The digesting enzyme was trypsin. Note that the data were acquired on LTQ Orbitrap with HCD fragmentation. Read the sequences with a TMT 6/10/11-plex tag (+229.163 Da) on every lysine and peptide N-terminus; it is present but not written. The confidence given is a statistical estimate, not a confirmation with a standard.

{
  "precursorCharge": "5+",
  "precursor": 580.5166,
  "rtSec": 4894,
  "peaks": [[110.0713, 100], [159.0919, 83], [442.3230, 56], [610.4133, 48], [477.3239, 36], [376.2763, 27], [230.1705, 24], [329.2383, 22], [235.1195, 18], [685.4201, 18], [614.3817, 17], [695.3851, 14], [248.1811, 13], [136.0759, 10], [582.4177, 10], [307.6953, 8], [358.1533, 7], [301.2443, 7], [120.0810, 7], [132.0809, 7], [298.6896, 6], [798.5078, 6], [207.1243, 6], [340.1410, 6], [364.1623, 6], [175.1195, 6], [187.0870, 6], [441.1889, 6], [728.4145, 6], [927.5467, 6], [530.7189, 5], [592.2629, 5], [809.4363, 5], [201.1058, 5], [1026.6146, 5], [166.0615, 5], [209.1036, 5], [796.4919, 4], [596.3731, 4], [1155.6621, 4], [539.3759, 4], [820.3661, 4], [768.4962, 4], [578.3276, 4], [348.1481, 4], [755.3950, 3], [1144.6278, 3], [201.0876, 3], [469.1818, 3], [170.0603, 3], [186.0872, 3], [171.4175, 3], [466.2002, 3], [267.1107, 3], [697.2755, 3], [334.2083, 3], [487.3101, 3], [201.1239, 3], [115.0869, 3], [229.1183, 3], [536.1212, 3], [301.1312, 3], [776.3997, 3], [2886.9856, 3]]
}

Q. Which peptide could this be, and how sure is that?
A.
* VLPAWQGYHPMPHEVEIAHTK (prob. 99%)

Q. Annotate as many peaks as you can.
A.
  110.0713 H immonium
  136.0759 Y immonium
  159.0919 W immonium
  186.0872 int(QG)
  201.1239 int(EV-CO)
  207.1243 int(HP-CO)
  209.1036 int(AH)
  229.1183 int(EV)
  230.1705 whole tag
  235.1195 int(HP)
  267.1107 int(HE)
  298.6896 y3-H2O++
  301.1312 int(YH)
  301.2443 a1
  307.6953 y3++
  329.2383 b1
  334.2083 y4-H2O++
  358.1533 int(GYH)
  364.1623 int(PHE)
  376.2763 y1
  442.3230 b2
  477.3239 y2
  539.3759 b3
  578.3276 y8++
  582.4177 a4
  596.3731 y3-H2O
  610.4133 b4
  614.3817 y3
  685.4201 y4
  695.3851 y10++
  755.3950 b11++
  768.4962 a5
  796.4919 b5
  798.5078 y5
  809.4363 y12++
  927.5467 y6
  1026.6146 y7
  1144.6278 b8
  1155.6621 y8

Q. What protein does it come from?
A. CBP80/20-dependent translation initiation factor (CTIF, O43310), residues 164 to 184.

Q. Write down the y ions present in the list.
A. y1, y2, y3, y4, y5, y6, y7, y8, y10 and y12.

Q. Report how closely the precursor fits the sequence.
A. Calc. m/z 580.5156, error +1.7 ppm.